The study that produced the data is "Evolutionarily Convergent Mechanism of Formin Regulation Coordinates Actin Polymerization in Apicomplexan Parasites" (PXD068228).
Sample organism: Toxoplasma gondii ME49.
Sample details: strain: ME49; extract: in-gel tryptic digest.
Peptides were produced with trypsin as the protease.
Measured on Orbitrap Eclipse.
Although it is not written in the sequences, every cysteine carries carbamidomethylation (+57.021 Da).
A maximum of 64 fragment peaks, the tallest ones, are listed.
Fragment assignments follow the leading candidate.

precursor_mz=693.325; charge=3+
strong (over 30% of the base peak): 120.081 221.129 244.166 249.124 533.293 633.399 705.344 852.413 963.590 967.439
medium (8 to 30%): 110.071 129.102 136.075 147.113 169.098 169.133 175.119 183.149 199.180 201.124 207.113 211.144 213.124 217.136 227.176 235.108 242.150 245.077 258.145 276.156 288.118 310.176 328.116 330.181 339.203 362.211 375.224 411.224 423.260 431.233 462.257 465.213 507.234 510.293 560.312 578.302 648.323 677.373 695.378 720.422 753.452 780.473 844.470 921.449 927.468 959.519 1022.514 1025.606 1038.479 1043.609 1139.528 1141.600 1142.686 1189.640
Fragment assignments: 147.113 = y1 +K, 276.156 = y2 +E, 375.224 = y3 +V, 462.257 = y4 +S, 533.293 = y5 +A, 648.323 = y6 +D, 705.344 = y7 +G, 852.413 = y8 +F, 967.439 = y9 +D, 1038.479 = y10 +A, 1139.528 = y11 +T, 249.124 = b2 +TF, 362.211 = b3 +L, 695.378 = b6 +SFV, 129.102 = y1-H2O, 258.145 = y2-H2O, 431.233 = b4-H2O, 578.302 = b5-H2O, 677.373 = b6-H2O, 921.449 = b8-H2O, 221.129 = a2, 201.124 = int LS, 207.113 = int SF-CO, 235.108 = int SF, 245.077 = int DE, 288.118 = int TAD, 120.081 = Imm-F
Peptide call: TFLSFVDETADFGDASVEK, 0.99
Elemental formula: C93H136N20O34
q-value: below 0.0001
Residues whose order the peaks leave open: T1-F2, S4-V6, D7-E8